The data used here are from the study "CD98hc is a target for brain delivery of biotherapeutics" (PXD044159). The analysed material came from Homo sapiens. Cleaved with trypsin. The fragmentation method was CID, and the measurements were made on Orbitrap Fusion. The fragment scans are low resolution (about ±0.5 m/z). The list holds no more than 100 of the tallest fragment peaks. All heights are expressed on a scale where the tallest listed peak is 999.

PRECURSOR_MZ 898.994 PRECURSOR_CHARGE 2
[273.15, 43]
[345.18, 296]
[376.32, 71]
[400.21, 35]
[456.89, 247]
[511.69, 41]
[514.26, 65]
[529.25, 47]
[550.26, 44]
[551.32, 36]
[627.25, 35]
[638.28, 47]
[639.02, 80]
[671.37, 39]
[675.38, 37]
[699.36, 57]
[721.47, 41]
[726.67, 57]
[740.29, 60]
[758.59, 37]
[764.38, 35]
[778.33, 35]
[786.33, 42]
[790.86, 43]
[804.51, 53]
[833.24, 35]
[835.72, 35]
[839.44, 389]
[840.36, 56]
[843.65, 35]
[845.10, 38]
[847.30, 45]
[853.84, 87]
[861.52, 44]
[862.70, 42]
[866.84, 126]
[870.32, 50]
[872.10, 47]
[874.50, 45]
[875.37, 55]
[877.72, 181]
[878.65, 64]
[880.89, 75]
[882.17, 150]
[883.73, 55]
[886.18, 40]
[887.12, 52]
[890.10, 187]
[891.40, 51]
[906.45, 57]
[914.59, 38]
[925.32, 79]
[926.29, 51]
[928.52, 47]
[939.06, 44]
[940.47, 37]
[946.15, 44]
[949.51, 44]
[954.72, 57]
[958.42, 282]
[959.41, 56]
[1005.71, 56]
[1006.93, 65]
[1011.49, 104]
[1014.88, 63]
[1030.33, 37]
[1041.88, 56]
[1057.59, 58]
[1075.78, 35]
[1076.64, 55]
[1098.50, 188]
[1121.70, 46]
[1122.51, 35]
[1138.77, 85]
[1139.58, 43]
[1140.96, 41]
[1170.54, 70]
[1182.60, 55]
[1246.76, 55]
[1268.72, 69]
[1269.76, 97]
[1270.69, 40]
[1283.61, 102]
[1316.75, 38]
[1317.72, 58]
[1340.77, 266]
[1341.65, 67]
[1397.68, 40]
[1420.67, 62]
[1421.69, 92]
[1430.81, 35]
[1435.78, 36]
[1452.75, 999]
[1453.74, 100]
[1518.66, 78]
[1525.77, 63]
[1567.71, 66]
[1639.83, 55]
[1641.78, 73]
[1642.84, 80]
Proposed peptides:
1) [+229.1629]-DPSGLSGDVLINGAPR (confidence 0.99)
Calculated monoisotopic mass: 1795.9631 Da
Matched intensity: 43%
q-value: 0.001
Protein's organism: Homo sapiens
Neutral mass: 1795.973 Da
Stretches of unproven order: P2-S3, G4-L5, G7-D8, G13-A14, P15-R16
Peak labels: y4 at 400.21, y5 at 514.26, y6 at 627.25, y7 at 740.29, y8 at 839.44, y10 at 1011.49, y11 at 1098.50, y13 at 1268.72, y15 at 1452.75, b1 at 345.18, b3 at 529.25, b5 at 699.36, b6 at 786.33, b8 at 958.42, b9 at 1057.59, b10 at 1170.54, b11 at 1283.61, b12 at 1397.68, b14 at 1525.77, y15-NH3 at 1435.78, b8-H2O at 940.47, a5 at 671.37, precursor-H2O^2+ at 890.10, y8 iso1 at 840.36, b8 iso1 at 959.41, y15 iso1 at 1453.74